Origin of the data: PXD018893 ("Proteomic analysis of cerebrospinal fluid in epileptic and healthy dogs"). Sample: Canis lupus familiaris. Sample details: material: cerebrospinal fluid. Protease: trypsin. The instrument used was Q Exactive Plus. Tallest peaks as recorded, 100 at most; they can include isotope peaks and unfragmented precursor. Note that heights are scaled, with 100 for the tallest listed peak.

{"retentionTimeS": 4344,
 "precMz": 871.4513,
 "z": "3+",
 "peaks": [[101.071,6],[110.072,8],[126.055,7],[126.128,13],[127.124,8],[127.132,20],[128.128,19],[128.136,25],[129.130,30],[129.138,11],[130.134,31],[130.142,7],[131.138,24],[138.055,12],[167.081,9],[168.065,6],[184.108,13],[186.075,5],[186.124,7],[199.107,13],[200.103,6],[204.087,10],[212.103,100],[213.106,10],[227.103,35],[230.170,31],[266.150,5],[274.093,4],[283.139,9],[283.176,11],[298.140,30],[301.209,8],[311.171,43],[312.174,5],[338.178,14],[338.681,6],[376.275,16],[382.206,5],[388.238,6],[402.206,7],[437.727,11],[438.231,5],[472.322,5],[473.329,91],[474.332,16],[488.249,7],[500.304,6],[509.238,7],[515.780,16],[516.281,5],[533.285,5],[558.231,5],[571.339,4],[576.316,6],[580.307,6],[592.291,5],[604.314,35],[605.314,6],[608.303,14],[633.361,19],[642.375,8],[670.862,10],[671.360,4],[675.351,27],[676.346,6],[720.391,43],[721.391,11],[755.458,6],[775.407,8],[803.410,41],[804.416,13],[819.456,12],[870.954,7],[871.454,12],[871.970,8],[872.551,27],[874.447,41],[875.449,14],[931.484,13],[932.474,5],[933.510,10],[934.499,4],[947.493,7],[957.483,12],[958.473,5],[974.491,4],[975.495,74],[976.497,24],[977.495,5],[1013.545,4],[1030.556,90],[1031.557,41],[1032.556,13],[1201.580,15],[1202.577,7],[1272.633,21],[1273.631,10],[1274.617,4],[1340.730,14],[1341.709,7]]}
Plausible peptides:
* (tmt)-ASSEAQATPEAPNVPNVSC(cam)PK(tmt)	confident
PTMs: a TMT 6/10/11-plex tag on the N-terminus, carbamidomethylation on C19 and a TMT 6/10/11-plex tag on K21 | Elemental formula: C105[13C]8H184N28[15N]2O38S | Precursor error: +0.1 ppm | Share of listed intensity explained: 83% | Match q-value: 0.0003 | Species: Canis lupus | Neutral mass: 2611.332 Da | Residues the ladder does not order: S3-E4, P9-E10, P12-V14
Peak annotations: y1 376.275; y2 473.329; y3 633.361; y4 720.391; y5 819.456; y6 933.510; y7 1030.556; y7^2 515.780; y10 1340.730; y10^2 670.862; b1 301.209; b2 388.238; b4 604.314; b5 675.351; b6 803.410; b7 874.447; b8 975.495; b10 1201.580; b11 1272.633; b8-H2O 957.483; b8-NH3 958.473; a4 576.316; a8 947.493; p^3 871.454; internal PN-CO 184.108; internal TP 199.107; internal AQ 200.103; internal PN 212.103; internal PE 227.103; internal APN 283.139; internal PEA 298.140; internal PNV 311.171; internal APNV 382.206; internal PEAPN 509.238; internal PNVSC(cam) 558.231; internal PEAPNV 608.303; Imm-Q 101.071; intact tag 230.170; reporter ion 126.128; reporter ion 127.124; reporter ion 127.132; reporter ion 128.128; reporter ion 128.136; reporter ion 129.130; reporter ion 129.138; reporter ion 130.134; reporter ion 130.142; reporter ion 131.138; internal PN isotope 213.106; internal PNV isotope 312.174; y2 isotope 474.332; y7^2 isotope 516.281; b4 isotope 605.314; y10^2 isotope 671.360; y4 isotope 721.391; b6 isotope 804.416; b7 isotope 875.449; b8 isotope 976.497; b8 2nd isotope 977.495; y7 isotope 1031.557; y7 2nd isotope 1032.556; b10 isotope 1202.577; b11 isotope 1273.631